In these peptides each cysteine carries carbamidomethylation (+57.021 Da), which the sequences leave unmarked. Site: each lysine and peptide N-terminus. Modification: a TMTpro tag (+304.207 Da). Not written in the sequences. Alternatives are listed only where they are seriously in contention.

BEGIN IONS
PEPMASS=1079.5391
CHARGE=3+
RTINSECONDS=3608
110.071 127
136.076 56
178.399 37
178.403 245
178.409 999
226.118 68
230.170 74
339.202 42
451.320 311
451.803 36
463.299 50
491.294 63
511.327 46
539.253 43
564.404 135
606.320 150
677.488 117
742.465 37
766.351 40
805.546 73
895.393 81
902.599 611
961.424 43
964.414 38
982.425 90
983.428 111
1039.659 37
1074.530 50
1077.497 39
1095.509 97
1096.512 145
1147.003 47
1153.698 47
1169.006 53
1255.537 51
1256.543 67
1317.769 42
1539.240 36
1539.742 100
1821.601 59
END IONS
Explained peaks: y5 at 902.599 | y1 at 451.320 | b2 at 606.320 | y2 at 564.404 | imm H at 110.071 | y3 at 677.488 | b5+i at 983.428 | b6 at 1095.509 | b5 at 982.425 | b4 at 895.393 | y4 at 805.546 | internal PQ at 226.118 | b7+i at 1256.543 | b1 at 491.294 | imm Y at 136.076 | b7 at 1255.537 | a1 at 463.299 | y7 at 1153.698 | internal PQL at 339.202 | b3 at 766.351 | b6-H2O at 1077.497 | b5-H2O at 964.414 | y6 at 1039.659 | y5²⁺ at 451.803
Leading candidate: WDCESICSTYSNLYNHPQLIK
Estimated confidence: 99%
Elemental formula: C131[13C]14H220N32[15N]4O43S2
Monoisotopic mass: 3235.5928 Da
Error: +0.8 ppm
Matched intensity: 55%
Backbone bonds with an ion: 14 of 20
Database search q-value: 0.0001
Protein's organism: Homo sapiens
Order taken from the database: S8-Y14

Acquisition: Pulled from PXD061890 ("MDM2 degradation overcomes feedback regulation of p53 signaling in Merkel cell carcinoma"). Sample: Homo sapiens. The proteins underwent trypsin digestion. Peptides were fragmented with HCD and the spectra were recorded on Orbitrap Fusion Lumos.